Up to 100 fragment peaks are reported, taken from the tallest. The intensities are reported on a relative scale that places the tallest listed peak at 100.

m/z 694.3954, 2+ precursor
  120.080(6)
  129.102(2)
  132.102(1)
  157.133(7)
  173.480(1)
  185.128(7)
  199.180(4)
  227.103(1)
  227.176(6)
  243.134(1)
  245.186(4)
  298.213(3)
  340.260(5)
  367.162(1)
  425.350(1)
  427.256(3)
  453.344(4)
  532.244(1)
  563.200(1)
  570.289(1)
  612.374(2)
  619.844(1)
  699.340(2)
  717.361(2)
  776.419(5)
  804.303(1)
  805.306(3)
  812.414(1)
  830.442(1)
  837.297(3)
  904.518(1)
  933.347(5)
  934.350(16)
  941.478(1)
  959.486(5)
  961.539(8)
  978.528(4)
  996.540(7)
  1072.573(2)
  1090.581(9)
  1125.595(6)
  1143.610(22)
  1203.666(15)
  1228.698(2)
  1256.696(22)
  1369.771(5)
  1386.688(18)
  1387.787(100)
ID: ALLEGKPEGTFLL (prob. 99%)
Modified residues: none; Calculated mass: 1386.7759 Da; Cleavages seen: 8 of 12; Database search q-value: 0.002; Neutral mass: 1386.776 Da; Order not fixed by the main ion series: A1-L2, P7-T10
Fragment annotation:
132.102 y1
245.186 y2
776.419 y7
904.518 y8
961.539 y9
1090.581 y10
1203.666 y11
185.128 b2
298.213 b3
427.256 b4
612.374 b6
996.540 b10
1143.610 b11
1256.696 b12
227.176 y2-H2O
1072.573 y10-H2O
978.528 b10-H2O
1125.595 b11-H2O
619.844 b12-H2O^2
157.133 a2
1228.698 a12
1387.787 prec
227.103 int(PE)
243.134 int(LE)
532.244 int(PEGTF)
120.080 immonium F

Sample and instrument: This sample is of Homo sapiens origin. The sample: run type: fraction series; strain: SK-N-MC expressing HLA-A*02:01; material: cells; health: Ewing sarcoma; treatment: untreated; extract: HLA class I peptides (bb7.2 immunoprecipitation); fraction: 4. Protease treatment was omitted before the peptides were measured. Note that the instrument was Orbitrap Fusion.